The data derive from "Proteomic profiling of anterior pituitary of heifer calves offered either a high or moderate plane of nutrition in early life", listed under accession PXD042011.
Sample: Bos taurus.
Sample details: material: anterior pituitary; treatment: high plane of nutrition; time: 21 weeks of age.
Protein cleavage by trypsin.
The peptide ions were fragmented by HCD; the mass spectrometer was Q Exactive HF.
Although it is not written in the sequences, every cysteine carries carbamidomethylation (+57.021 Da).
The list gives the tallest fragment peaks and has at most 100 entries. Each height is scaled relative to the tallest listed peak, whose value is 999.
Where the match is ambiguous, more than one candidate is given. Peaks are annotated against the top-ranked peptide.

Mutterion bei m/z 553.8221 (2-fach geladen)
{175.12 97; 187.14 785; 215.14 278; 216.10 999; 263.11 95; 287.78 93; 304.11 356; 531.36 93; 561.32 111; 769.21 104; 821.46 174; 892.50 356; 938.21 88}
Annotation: y1 +R at 175.12 | y4 +SWL at 561.32 | y6 +FI at 821.46 | y7 +A at 892.50 | b2 +TI at 215.14 | a2 at 187.14
ID: TIAFISWLR, probability 0.99
Elemental formula: C54H83N13O12; Monoisotopic mass: 1105.6284 Da; Precursor error: +1.1 ppm; Cleavages seen: 4 of 8; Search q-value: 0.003; Source protein: Protein transport protein Sec24A (SEC24A, A6QNT8); Position in protein: 1041-1049